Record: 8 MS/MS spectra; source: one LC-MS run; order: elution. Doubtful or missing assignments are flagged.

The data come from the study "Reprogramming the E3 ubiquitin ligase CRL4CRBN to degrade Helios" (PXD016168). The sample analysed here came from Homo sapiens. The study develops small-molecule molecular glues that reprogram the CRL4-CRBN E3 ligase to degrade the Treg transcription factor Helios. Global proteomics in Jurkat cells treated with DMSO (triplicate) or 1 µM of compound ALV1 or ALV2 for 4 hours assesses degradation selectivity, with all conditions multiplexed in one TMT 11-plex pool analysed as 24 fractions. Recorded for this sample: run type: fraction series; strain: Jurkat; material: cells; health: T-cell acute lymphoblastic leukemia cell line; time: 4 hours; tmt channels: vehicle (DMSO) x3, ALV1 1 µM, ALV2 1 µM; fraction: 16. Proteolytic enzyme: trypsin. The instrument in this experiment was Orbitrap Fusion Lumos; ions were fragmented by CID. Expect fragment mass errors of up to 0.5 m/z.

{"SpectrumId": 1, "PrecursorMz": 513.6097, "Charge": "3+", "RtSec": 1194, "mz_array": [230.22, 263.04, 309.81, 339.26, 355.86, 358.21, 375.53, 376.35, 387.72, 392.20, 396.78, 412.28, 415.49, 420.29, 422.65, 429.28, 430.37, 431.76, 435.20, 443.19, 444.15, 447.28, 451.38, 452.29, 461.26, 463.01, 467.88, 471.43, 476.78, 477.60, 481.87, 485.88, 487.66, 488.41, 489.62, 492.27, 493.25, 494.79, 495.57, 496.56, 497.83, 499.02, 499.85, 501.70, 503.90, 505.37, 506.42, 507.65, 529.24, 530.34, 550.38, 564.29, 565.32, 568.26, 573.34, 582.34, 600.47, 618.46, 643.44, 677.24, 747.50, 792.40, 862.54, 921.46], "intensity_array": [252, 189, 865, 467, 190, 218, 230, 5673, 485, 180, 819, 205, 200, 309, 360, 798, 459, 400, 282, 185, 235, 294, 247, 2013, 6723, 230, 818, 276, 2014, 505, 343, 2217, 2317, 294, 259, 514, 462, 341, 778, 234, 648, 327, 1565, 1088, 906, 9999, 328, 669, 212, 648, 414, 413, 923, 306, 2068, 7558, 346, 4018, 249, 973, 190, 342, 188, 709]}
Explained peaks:
  376.35 y1
  505.37 y2
  618.46 y3
  309.81 y3(2+)
  747.50 y4
  862.54 y5
  431.76 y5(2+)
  530.34 b3
  677.24 b4
  339.26 b4(2+)
  792.40 b5
  396.78 b5(2+)
  921.46 b6
  461.26 b6(2+)
  582.34 b8(2+)
  600.47 y3-H2O
  452.29 b6-H2O(2+)
  573.34 b8-H2O(2+)
  506.42 y2 isotope
Sequence: (tmt)-KGDM(ox)DELEK(tmt)
P(correct): 50%
Other possibilities: K(tmt)GDM(ox)DELEK(tmt) (45%)
Localization is not certain.

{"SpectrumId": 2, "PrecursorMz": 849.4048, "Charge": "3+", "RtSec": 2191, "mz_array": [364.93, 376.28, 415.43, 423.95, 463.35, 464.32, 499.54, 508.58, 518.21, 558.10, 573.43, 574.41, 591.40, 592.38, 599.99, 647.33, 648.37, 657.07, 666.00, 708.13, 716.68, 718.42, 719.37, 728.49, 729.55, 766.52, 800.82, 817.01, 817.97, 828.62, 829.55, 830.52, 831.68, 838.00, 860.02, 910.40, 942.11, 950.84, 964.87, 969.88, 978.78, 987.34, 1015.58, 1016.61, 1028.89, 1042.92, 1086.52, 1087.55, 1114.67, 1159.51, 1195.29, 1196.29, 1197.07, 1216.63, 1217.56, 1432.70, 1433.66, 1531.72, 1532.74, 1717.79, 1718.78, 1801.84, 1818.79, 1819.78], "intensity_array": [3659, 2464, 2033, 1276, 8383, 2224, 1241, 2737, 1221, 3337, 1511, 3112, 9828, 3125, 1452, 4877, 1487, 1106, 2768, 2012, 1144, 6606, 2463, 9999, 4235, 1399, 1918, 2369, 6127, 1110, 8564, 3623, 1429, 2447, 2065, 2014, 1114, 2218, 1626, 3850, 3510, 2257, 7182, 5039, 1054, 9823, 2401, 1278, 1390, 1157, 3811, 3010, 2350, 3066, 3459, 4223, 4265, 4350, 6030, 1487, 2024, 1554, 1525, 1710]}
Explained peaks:
  376.28 y1
  463.35 y2
  591.40 y3
  728.49 y4
  364.93 y4(2+)
  829.55 y5
  415.43 y5(2+)
  1015.58 y6
  508.58 y6(2+)
  1114.67 y7
  558.10 y7(2+)
  666.00 y9(2+)
  950.84 y15(2+)
  518.21 b2
  647.33 b3
  718.42 b4
  423.95 b5(2+)
  1216.63 b9
  1432.70 b11
  716.68 b11(2+)
  1531.72 b12
  766.52 b12(2+)
  1717.79 b13
  1818.79 b14
  978.78 b15(2+)
  1042.92 b16(2+)
  573.43 y3-H2O
  574.41 y3-NH3
  657.07 y9-H2O(2+)
  599.99 b9-H2O(2+)
  708.13 b11-H2O(2+)
  1801.84 b14-NH3
  464.32 y2 isotope
  592.38 y3 isotope
  648.37 b3 isotope
  719.37 b4 isotope
  729.55 y4 isotope
  830.52 y5 isotope
  1016.61 y6 isotope
  1433.66 b11 isotope
  1819.78 b14 isotope
Sequence: (tmt)-C(cam)QEAQN(-nh3)GSESEVWTHQSK(tmt)
P(correct): 65%
Other possibilities: (tmt)-C(cam)QEAQ(-nh3)NGSESEVWTHQSK(tmt) (5%); other (30%)
Localization is not certain.

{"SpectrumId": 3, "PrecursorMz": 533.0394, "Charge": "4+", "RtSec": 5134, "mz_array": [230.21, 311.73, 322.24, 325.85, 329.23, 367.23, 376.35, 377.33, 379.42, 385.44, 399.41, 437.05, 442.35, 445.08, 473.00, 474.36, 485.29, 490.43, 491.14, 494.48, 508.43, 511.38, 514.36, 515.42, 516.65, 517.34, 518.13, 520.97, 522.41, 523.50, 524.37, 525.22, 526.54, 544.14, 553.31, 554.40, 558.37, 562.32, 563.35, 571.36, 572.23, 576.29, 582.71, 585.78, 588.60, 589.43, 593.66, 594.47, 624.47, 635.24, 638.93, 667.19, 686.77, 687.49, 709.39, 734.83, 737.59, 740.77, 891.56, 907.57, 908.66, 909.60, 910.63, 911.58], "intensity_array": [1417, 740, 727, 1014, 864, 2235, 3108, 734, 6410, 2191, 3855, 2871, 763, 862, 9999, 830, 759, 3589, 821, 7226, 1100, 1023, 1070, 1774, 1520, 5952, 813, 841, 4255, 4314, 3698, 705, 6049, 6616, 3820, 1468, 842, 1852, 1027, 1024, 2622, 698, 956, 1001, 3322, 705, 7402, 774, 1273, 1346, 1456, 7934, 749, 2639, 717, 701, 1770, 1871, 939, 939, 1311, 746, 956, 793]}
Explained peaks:
  376.35 y1
  379.42 y5(2+)
  437.05 y6(2+)
  494.48 y7(2+)
  544.14 y8(2+)
  593.66 y9(2+)
  667.19 y10(2+)
  445.08 y10(3+)
  740.77 y11(2+)
  526.54 y12(3+)
  588.60 y13(3+)
  367.23 b1
  553.31 b2
  325.85 b3(2+)
  399.41 b4(2+)
  522.41 b6(2+)
  572.23 b7(2+)
  686.77 b9(2+)
  485.29 y7-H2O(2+)
  473.00 b5(2+) or y2
  377.33 y1 isotope
  554.40 b2 isotope
Sequence: (tmt)-HWPFM(ox)VVN(deam)DAGRPK(tmt)
P(correct): 85%
Other possibilities: other (15%)

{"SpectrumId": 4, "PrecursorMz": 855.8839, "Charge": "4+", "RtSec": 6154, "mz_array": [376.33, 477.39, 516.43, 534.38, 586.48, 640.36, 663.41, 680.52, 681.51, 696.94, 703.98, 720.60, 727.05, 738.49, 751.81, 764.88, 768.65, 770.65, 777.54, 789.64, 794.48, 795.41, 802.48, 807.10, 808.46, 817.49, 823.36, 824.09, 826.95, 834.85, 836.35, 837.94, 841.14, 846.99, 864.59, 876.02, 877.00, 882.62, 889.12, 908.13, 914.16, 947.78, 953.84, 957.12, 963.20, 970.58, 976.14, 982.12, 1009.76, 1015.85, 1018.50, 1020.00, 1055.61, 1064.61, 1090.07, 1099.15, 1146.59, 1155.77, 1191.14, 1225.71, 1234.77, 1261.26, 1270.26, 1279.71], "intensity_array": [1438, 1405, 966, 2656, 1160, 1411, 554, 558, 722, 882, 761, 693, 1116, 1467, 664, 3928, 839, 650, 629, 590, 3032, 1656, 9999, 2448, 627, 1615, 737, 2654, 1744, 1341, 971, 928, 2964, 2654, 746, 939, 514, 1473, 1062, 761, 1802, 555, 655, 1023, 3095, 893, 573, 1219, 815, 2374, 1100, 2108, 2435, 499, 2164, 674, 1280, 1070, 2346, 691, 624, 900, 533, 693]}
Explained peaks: -
Sequence: unidentified

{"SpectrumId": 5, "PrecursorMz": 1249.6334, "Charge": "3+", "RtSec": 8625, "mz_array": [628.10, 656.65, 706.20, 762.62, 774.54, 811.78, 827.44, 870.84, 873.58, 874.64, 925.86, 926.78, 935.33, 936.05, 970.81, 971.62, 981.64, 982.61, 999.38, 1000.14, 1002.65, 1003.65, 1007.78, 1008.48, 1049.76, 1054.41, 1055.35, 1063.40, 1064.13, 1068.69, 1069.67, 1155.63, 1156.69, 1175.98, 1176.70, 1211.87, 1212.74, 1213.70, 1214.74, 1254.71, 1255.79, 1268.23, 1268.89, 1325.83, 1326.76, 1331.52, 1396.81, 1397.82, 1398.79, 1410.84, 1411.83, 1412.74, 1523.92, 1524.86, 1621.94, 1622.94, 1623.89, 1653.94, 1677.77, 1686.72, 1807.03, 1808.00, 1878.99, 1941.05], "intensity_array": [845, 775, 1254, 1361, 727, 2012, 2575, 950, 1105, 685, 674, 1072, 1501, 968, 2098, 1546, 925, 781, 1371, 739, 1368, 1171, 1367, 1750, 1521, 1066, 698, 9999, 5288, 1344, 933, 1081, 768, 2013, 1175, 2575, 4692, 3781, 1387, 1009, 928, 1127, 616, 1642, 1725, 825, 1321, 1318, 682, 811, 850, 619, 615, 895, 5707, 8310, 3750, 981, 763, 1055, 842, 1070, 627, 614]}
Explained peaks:
  981.64 y7
  1068.69 y8
  1155.63 y9
  1212.74 y10
  1325.83 y11
  1396.81 y12
  1524.86 y13
  1621.94 y14
  811.78 y14(2+)
  1807.03 y16
  774.54 b5
  873.58 b6
  1002.65 b7
  1254.71 b9
  628.10 b9(2+)
  656.65 b10(2+)
  1410.84 b11
  706.20 b11(2+)
  1523.92 b12
  762.62 b12(2+)
  870.84 b14(2+)
  935.33 b15(2+)
  970.81 b16(2+)
  999.38 b17(2+)
  1063.40 b18(2+)
  1175.98 b20(2+)
  1411.83 b26(2+)
  874.64 b6 isotope
  1069.67 y8 isotope
  1156.69 y9 isotope
  1213.70 y10 isotope
  1255.79 b9 isotope
  1397.82 y12 isotope
  1808.00 y16 isotope
Sequence: (tmt)-VMSNLVEHN(deam)GVLESEAGQPQALGSSGTC(cam)SSLK(tmt) via the M+1 peak
P(correct): 90%

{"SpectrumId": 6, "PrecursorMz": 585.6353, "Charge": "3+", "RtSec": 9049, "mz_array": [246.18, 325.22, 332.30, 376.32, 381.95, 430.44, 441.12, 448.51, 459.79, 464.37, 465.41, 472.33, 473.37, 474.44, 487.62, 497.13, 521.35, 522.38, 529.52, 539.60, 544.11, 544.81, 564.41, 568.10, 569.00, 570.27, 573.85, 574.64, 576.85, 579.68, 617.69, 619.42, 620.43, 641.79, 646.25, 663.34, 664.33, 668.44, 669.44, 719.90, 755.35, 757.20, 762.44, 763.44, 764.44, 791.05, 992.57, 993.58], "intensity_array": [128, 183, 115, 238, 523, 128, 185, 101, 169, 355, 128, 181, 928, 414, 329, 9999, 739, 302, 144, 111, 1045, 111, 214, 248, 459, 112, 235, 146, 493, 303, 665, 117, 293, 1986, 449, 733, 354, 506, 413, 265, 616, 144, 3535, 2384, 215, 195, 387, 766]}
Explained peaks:
  464.37 y4
  521.35 y5
  668.44 y6
  992.57 y10
  497.13 y10(2+)
  663.34 b4
  762.44 b5
  544.11 b9(2+)
  564.41 a3
  465.41 y4 isotope
  522.38 y5 isotope
  664.33 b4 isotope
Sequence: (tmt)-C(cam)SDAVPGGLFGFAAR via the M+1 peak
P(correct): 99%

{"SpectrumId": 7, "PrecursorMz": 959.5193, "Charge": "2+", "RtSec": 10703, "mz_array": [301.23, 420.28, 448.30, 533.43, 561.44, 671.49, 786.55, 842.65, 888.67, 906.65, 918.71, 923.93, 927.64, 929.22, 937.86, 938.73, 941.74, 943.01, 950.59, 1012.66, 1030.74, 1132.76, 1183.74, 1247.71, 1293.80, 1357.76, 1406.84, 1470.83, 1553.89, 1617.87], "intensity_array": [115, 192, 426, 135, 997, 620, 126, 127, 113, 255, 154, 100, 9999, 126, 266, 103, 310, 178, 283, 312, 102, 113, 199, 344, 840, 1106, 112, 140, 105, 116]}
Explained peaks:
  671.49 y6
  1012.66 y9
  1357.76 y12
  301.23 b1
  448.30 b2
  561.44 b3
  906.65 b6
  1132.76 b8
  1247.71 b9
  533.43 a3
  950.59 precursor-H2O(2+)
Sequence: (tmt)-AFLPTM(ox)PEDLLAQAR
P(correct): 90%

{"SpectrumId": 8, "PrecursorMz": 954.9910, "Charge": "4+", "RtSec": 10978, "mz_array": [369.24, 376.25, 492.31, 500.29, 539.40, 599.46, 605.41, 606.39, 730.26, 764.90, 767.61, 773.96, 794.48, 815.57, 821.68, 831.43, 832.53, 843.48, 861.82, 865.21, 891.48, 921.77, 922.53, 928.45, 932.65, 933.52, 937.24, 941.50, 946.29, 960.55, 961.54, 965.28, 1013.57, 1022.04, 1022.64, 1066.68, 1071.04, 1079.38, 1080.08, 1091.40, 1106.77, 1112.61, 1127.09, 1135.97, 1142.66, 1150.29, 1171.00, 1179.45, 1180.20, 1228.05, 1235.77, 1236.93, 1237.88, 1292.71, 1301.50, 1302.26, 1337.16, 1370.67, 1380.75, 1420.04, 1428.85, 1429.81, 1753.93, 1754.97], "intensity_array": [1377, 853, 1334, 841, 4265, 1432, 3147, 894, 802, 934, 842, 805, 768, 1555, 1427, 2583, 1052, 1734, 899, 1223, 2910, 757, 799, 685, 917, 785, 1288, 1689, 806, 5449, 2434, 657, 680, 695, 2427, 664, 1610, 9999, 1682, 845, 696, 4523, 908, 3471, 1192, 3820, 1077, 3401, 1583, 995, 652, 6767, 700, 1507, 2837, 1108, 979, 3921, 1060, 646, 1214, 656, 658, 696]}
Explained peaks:
  369.24 y3
  815.57 y14(2+)
  865.21 y15(2+)
  921.77 y16(2+)
  965.28 y17(2+)
  1022.04 y18(2+)
  1079.38 y19(2+)
  1135.97 y20(2+)
  1179.45 y21(2+)
  1236.93 y22(2+)
  1301.50 y23(2+)
  1337.16 y24(2+)
  1428.85 y26(2+)
  492.31 b2
  605.41 b3
  831.43 b5
  960.55 b6
  773.96 b12(2+)
  1420.04 y26-H2O(2+)
  606.39 b3 isotope
  832.53 b5 isotope
  961.54 b6 isotope
Sequence: (tmt)-FDLPEEPSAEDSINNSLVQLQASHQQQVLPPR via the M+1 peak
P(correct): 70%
Other possibilities: (tmt)-FDLPEEPSAEDSIN(deam)NSLVQLQASHQQQVLPPR (10%); (tmt)-FDLPEEPSAEDSINN(deam)SLVQLQASHQQQVLPPR (10%)
Deamidation and a 13C precursor both add about 1 Da.